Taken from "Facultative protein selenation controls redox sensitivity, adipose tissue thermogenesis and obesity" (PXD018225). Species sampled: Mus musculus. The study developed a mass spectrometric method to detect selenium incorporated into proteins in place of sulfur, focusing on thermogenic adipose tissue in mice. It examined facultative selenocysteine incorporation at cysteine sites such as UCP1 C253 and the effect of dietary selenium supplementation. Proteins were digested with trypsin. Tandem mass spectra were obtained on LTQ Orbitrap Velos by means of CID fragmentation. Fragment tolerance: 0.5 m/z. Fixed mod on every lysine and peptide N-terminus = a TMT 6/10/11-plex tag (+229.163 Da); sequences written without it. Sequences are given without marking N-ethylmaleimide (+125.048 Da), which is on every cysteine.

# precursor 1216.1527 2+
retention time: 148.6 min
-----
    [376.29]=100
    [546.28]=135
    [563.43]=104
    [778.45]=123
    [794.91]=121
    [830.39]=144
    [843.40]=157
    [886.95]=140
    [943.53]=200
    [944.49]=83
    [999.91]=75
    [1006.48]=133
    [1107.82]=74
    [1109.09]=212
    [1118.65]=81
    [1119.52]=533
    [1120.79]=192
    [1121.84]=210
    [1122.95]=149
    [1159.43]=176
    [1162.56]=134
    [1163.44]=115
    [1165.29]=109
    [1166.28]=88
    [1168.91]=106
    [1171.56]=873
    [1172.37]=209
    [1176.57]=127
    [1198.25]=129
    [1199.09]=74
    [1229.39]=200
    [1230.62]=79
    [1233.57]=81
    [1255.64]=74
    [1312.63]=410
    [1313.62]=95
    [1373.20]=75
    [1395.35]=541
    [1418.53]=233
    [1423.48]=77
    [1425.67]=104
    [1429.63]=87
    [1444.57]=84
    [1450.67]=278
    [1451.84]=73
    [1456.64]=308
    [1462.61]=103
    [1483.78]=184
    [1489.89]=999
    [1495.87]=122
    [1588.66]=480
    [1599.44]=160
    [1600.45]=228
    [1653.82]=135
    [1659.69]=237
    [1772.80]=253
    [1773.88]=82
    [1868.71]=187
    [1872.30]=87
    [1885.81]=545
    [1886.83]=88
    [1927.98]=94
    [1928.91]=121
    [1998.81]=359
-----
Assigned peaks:
y5 546.28
b6 778.45
y8 843.40
b18 2+ 999.91
b7 1006.48
b8 1119.52
b9-NH3 1159.43
b9 1176.57
b10 1233.57
y13 1255.64
y14 1312.63
y14 M+1 1313.62
b12 1418.53
y15 1425.67
b14 1588.66
y16 1653.82
b15 1659.69
b16 1772.80
b16 M+1 1773.88
b17 1885.81
b17 M+1 1886.83
b18 1998.81
Likeliest peptide: YAVGSACIGGGQGIALIIQNTA
Estimated probability: 99%
Formula: C104[13C]4H176N27[15N]O33S
Share of listed intensity explained: 37%
Cleavages seen: 11 of 21
Protein: 3-ketoacyl-CoA thiolase, mitochondrial (Acaa2, Q8BWT1)
Residues: 376-397
Measured neutral mass: 2430.291 Da
Residues the ladder does not order: Y1-A6, G11-Q12, G13-I14, Q19-A22